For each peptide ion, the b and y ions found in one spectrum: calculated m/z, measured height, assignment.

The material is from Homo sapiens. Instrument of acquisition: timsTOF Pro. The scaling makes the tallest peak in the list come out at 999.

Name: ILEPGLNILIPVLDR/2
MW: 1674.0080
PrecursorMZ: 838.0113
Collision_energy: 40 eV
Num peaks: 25
227.175 63 b2
290.146 33 y2
356.218 65 b3
403.230 112 y3
453.271 46 b4
502.298 45 y4
510.292 106 b5
599.351 999 y5
623.376 130 b6
712.435 354 y6
737.419 130 b7
825.519 520 y7
850.503 161 b8
938.603 204 y8
963.587 81 b9
1052.646 348 y9
1076.671 75 b10
1165.730 70 y10
1222.752 94 y11
1272.793 3 b12
1319.805 184 y12
1385.877 6 b13
1448.847 63 y13
1500.904 10 b14
1561.931 12 y14

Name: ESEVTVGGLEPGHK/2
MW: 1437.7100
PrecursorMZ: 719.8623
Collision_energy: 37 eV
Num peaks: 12
346.124 537 b3
438.246 999 y4
445.193 462 b4
546.241 288 b5
567.289 428 y5
645.309 462 b6
680.373 363 y6
702.330 353 b7
737.394 328 y7
794.416 249 y8
893.484 393 y9
994.532 134 y10

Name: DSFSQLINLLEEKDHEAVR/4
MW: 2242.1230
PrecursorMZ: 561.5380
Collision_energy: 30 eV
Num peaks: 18
437.167 326 b4
492.249 549 y8²⁺
556.770 490 y9²⁺
565.225 433 b5
611.326 348 y5
613.312 473 y10²⁺
669.854 401 y11²⁺
726.353 415 y6
726.876 437 y12²⁺
783.418 999 y13²⁺
791.393 250 b7
839.960 384 y14²⁺
854.448 317 y7
903.989 397 y15²⁺
905.436 227 b8
983.490 464 y8
1112.533 727 y9
1225.617 384 y10